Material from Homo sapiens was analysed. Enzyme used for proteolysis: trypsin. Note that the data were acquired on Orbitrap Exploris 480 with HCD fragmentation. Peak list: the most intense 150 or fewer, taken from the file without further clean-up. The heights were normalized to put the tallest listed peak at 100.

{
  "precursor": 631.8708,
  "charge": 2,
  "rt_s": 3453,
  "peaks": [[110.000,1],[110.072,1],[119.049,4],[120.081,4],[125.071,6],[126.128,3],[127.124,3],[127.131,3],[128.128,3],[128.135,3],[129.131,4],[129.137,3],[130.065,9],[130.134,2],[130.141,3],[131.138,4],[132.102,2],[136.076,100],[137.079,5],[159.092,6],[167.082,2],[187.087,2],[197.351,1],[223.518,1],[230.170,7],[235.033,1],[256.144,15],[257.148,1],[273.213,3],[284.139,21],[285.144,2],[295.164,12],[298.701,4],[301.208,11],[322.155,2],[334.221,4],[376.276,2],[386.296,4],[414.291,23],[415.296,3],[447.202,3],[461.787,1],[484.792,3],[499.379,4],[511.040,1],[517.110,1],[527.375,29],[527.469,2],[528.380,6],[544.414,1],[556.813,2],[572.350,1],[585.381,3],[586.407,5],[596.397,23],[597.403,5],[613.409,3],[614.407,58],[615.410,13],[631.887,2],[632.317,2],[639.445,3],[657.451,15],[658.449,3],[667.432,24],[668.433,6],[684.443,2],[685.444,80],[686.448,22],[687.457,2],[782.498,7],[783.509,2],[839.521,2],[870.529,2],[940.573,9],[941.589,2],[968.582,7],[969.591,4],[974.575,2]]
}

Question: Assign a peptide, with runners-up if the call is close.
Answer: (tmt)-ALLSAPWYL (very high, 99%)

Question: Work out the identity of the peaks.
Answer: 132.102 y1, 295.164 y2, 301.208 b1, 414.291 b2, 527.375 b3, 614.407 b4, 685.444 b5, 782.498 b6, 968.582 b7, 596.397 b4-H2O, 667.432 b5-H2O, 273.213 a1, 386.296 a2, 499.379 a3, 657.451 a5, 256.144 internal PW-CO, 284.139 internal PW, 447.202 internal PWY, 136.076 Y immonium, 159.092 W immonium, 230.170 whole tag, 126.128 tag reporter, 127.124 tag reporter, 127.131 tag reporter, 128.128 tag reporter, 128.135 tag reporter, 129.131 tag reporter, 129.137 tag reporter, 130.134 tag reporter, 130.141 tag reporter, 131.138 tag reporter, 137.079 Y immonium isotope, 257.148 internal PW-CO isotope, 285.144 internal PW isotope, 415.296 b2 isotope, 528.380 b3 isotope, 597.403 b4-H2O isotope, 615.410 b4 isotope, 658.449 a5 isotope, 668.433 b5-H2O isotope, 686.448 b5 isotope, 687.457 b5 2nd isotope, 969.591 b7 isotope

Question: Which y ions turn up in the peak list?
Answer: y1 and y2.

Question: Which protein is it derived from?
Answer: Beta-hexosaminidase subunit alpha (HEXA, P06865), residues 414 to 422.

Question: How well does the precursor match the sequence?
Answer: The error is -0.2 ppm relative to the theoretical m/z of 631.8710.

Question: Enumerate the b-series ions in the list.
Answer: b1, b2, b3, b4, b5, b6 and b7.